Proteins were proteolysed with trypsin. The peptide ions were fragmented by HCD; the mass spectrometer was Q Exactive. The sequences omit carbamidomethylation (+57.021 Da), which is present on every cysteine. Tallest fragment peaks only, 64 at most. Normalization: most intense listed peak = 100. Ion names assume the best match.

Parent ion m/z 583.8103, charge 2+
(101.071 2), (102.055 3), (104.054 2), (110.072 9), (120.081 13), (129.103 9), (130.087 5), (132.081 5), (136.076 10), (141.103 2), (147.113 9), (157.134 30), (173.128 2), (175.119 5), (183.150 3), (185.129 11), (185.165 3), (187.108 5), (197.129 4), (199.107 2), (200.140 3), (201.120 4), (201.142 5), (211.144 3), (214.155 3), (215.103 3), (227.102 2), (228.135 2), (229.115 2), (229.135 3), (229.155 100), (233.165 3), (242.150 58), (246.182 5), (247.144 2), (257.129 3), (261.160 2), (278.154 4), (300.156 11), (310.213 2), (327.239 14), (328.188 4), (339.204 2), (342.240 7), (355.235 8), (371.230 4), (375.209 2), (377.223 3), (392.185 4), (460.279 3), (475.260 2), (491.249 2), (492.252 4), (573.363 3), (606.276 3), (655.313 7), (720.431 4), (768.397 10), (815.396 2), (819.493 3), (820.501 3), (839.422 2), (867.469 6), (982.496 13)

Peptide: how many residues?
10 residues in total.

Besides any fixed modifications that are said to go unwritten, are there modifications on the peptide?
None to report.

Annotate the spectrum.
157.134 [a2] | 982.496 [y8] | 185.129 [b2] | 300.156 [b3] | 768.397 [y6] | 136.076 [Y immonium] | 147.113 [y1] | 129.103 [y1-H2O] | 655.313 [y5] | 867.469 [y7] | 130.087 [y1-NH3] | 392.185 [internal-LYD] | 278.154 [y2] | 492.252 [y4] | 328.188 [internal-LDV] | 377.223 [y3] | 491.249 [internal-DVLY] | 104.054 [M immonium]

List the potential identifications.
1. ALDVLYDVMK 0.99